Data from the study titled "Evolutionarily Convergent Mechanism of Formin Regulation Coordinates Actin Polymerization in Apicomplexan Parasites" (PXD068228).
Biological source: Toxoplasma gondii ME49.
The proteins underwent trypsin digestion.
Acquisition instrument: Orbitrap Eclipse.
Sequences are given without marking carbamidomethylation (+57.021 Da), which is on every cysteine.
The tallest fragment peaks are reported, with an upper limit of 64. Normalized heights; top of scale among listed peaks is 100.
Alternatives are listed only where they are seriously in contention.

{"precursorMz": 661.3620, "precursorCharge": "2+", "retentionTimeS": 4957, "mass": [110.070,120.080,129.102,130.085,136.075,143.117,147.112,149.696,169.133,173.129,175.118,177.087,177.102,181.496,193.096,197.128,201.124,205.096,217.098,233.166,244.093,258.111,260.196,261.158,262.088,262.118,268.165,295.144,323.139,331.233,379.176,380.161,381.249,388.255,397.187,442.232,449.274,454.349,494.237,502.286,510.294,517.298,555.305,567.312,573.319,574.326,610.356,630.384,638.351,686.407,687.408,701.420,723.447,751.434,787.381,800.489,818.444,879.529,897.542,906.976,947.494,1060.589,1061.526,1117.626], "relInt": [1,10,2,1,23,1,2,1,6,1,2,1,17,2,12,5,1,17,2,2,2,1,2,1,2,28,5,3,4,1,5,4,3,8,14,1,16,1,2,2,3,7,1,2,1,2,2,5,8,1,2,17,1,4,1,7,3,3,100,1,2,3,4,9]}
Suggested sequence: GFGYPVALEGALK, probability 0.99
Chemical formula: C63H96N14O17
Calculated monoisotopic mass: 1320.7078 Da
Precursor error: +1.3 ppm
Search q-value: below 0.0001
Taxon: Toxoplasma gondii
Residues the ladder does not order: G1-F2
What each peak is:
y_1: 147.112
y_2: 260.196
y_3: 331.233
y_4: 388.255
y_5: 517.298
y_6: 630.384
y_7: 701.420
y_8: 800.489
y_9: 897.542
y_9^2: 449.274
y_11: 1117.626
b_2: 205.096
b_3: 262.118
y_1-H2O: 129.102
y_1-NH3: 130.085
y_9-H2O: 879.529
a_2: 177.102
internal PV-CO: 169.133
internal PV: 197.128
internal EGA: 258.111
internal PVA: 268.165
internal PVAL: 381.249
internal PVALE: 510.294
internal PVALEG: 567.312
F immonium: 120.080
Y immonium: 136.075